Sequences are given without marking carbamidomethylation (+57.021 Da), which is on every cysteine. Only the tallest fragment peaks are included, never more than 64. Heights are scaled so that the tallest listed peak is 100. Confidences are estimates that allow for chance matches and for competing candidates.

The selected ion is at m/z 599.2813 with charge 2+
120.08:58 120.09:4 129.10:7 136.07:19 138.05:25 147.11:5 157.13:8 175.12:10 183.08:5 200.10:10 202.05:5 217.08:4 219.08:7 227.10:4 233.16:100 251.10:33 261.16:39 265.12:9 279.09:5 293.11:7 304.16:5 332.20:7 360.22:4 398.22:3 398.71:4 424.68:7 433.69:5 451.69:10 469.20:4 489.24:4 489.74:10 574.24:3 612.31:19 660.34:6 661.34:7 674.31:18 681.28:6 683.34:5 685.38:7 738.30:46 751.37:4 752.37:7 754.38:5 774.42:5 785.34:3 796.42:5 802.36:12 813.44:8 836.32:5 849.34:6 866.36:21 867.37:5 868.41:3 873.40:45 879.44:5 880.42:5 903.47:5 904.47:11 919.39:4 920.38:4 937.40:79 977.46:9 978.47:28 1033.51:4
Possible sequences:
* FIAQGTM(ox)EER [0.99]
Mods: oxidation on M7 | Molecular formula: C50H80N14O18S | Calculated mass: 1196.5496 Da | Precursor error: -1.3 ppm | Explained intensity: 58% | Cleavages seen: 6 of 9 | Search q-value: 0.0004 | Protein: Transcriptional regulator ATRX homolog (xnp-1, Q9U7E0) | Protein positions: 1098-1107 | Precursor neutral mass: 1196.548 Da | Order not fixed by the main ion series: F1-I2, T6-E8
Marked peaks:
120.08 58 F immonium
120.09 4 ?
129.10 7 ?
136.07 19 ?
138.05 25 ?
147.11 5 ?
157.13 8 ?
175.12 10 y(1)
183.08 5 ?
200.10 10 int(AQ)
202.05 5 ?
217.08 4 ?
219.08 7 ?
227.10 4 ?
233.16 100 a(2)
251.10 33 ?
261.16 39 b(2)
265.12 9 ?
279.09 5 ?
293.11 7 ?
304.16 5 y(2)
332.20 7 b(3)
360.22 4 ?
398.22 3 ?
398.71 4 ?
424.68 7 y(7)-H2O^2+
433.69 5 y(7)^2+
451.69 10 ?
469.20 4 y(8)^2+
489.24 4 ?
489.74 10 ?
574.24 3 ?
612.31 19 ?
660.34 6 ?
661.34 7 ?
674.31 18 y(6)-CH4SO
681.28 6 y(5)
683.34 5 ?
685.38 7 ?
738.30 46 y(6)
751.37 4 ?
752.37 7 ?
754.38 5 ?
774.42 5 ?
785.34 3 ?
796.42 5 ?
802.36 12 y(7)-CH4SO
813.44 8 ?
836.32 5 ?
849.34 6 y(7)-NH3
866.36 21 y(7)
867.37 5 ?
868.41 3 ?
873.40 45 y(8)-CH4SO
879.44 5 ?
880.42 5 ?
903.47 5 ?
904.47 11 ?
919.39 4 y(8)-H2O
920.38 4 ?
937.40 79 y(8)
977.46 9 ?
978.47 28 ?
1033.51 4 ?

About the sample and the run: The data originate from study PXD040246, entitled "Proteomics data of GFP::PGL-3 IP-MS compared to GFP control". Sample species: Caenorhabditis elegans. Conditions of this sample: material: embryos; treatment: heat stress (26 °C); extract: GFP-Trap immunoprecipitation. Protein cleavage by trypsin. Peptides were fragmented with HCD and the spectra were recorded on Orbitrap Exploris 480.